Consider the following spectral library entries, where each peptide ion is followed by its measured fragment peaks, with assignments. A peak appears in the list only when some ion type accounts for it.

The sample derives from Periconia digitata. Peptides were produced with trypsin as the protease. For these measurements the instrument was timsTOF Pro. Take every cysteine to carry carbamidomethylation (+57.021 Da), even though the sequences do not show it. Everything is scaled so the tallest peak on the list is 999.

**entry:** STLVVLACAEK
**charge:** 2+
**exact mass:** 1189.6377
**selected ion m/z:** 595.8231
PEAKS
284.157 = 170 "b3-H2O"
302.166 = 86 "b3"
347.193 = 52 "y3"
373.244 = 33 "a4"
401.240 = 39 "b4"
482.298 = 35 "b5-H2O"
507.220 = 93 "y4"
578.254 = 222 "y5"
613.391 = 12 "b6"
691.342 = 466 "y6"
772.396 = 13 "y7-H2O"
790.407 = 999 "y7"
844.460 = 11 "b8"
889.478 = 640 "y8"
1002.557 = 150 "y9"
//
Probability correct: 99%

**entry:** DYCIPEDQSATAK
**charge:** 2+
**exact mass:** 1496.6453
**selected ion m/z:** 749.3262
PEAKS
279.092 = 22 "b2"
411.132 = 19 "a3"
439.123 = 263 "b3"
473.725 = 25 "y9^2+"
524.215 = 18 "a4"
552.206 = 96 "b4"
605.320 = 15 "y6"
610.275 = 50 "y11^2+"
720.349 = 20 "y7"
849.397 = 18 "y8"
928.424 = 14 "y9-H2O"
946.440 = 999 "y9"
1059.524 = 95 "y10"
1219.537 = 16 "y11"
1220.540 = 20 "y11 13C"
//
Probability correct: 99%

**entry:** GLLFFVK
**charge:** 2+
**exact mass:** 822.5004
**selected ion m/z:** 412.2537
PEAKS
233.163 = 22 "internal-LF-CO"
246.178 = 57 "y2"
261.157 = 57 "internal-LF"
267.146 = 33 "internal-FF-CO"
295.140 = 28 "internal-FF"
393.244 = 161 "y3"
408.223 = 140 "internal-LFF"
507.288 = 30 "internal-LFFV"
540.313 = 476 "y4"
653.396 = 999 "y5"
766.475 = 21 "y6"
//
Probability correct: 99%

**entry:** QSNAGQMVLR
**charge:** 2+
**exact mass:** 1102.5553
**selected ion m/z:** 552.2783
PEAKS
288.198 = 134 "y2"
313.109 = 199 "b3-NH3"
384.144 = 110 "b4-NH3"
387.269 = 43 "y3"
401.175 = 46 "b4"
441.168 = 141 "b5-NH3"
518.303 = 320 "y4"
629.341 = 96 "y5-NH3"
646.363 = 166 "y5"
700.270 = 79 "b7-NH3"
703.386 = 999 "y6"
774.421 = 499 "y7"
799.338 = 85 "b8-NH3"
888.467 = 524 "y8"
957.497 = 31 "y9-H2O"
975.495 = 305 "y9"
//
Probability correct: 99%